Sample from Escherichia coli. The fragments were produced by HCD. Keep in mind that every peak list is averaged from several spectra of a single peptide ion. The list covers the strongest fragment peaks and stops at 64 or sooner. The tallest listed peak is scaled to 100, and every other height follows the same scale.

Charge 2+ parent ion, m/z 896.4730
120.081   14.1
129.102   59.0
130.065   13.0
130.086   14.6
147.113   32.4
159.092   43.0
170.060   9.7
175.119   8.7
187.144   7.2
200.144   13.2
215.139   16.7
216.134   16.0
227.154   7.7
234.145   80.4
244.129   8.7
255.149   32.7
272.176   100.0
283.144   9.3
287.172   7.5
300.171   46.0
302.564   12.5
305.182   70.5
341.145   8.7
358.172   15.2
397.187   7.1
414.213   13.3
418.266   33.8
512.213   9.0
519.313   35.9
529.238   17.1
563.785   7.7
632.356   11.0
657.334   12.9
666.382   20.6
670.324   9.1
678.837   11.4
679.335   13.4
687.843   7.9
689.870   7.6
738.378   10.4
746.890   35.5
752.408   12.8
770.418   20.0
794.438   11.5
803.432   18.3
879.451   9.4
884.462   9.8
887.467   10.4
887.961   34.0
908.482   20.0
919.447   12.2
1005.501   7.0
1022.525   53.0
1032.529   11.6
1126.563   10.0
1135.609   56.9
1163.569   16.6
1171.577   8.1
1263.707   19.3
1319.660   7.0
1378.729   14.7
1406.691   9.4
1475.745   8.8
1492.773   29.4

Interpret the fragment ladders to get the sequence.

The neutral mass of the precursor (m/z 896.4730, 2+) is 1790.931 Da.

y ladder, starting at 19.018 for water plus a proton, read from the C-terminus:
y1 147.113: +128.095 = K
y2 234.145: +87.032 = S
y3 305.182: +71.037 = A
y4 418.266: +113.084 = L/I
y5 519.313: +101.047 = T
y6 666.382: +147.069 = F
y7 794.438: +128.056 = Q
y8 908.482: +114.044 = N
y9 1022.525: +114.043 = N
y10 1135.609: +113.084 = L/I
y11 1263.707: +128.098 = K
y12 1378.729: +115.022 = D
y13 1492.773: +114.044 = N
Final y -> MH+: 299.17 = a gap that may be L/I + W (this step gives no order)

b-ion ladder, read starting at the N-terminus, from a single proton (1.007):
b2 300.171: +299.164 = a gap that may be L/I + W (this step gives no order)
b3 414.213: +114.042 = N
b4 529.238: +115.025 = D
b5 657.334: +128.096 = K
b6 770.418: +113.084 = L/I
b7 884.462: +114.044 = N
b9 1126.563: +242.101 = a gap that may be N + Q (this step gives no order)

So far the sequence reads (299.164 Da)NDKLNNQFTLASK, with masses in place of the unread parts. I and L are not distinguished.

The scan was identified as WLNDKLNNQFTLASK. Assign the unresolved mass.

299.164 = WL (calculated 299.163)
Total: 1790.932 Da calculated, 1790.931 Da from the precursor.

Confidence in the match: 99%
Explained peaks:
147.113: y1
234.145: y2
305.182: y3
418.266: y4
519.313: y5
666.382: y6
794.438: y7
908.482: y8
1022.525: y9
1135.609: y10
1263.707: y11
632.356: y11(2+)
1378.729: y12
689.870: y12(2+)
1492.773: y13
746.890: y13(2+)
803.432: y14(2+)
300.171: b2
414.213: b3
529.238: b4
657.334: b5
770.418: b6
884.462: b7
1126.563: b9
563.785: b9(2+)
687.843: b11(2+)
129.102: y1-18
130.086: y1-17
216.134: y2-18
287.172: y3-18
1005.501: y9-17
1475.745: y13-17
738.378: y13-17(2+)
397.187: b3-17
512.213: b4-17
752.408: b6-18
678.837: b11-18(2+)
679.335: b11-17(2+)
272.176: a2
887.467: precursor-18(2+)
887.961: precursor-17(2+)
187.144: internal TL-28
215.139: internal TL
244.129: internal DK
358.172: internal NDK
120.081: F immonium
159.092: W immonium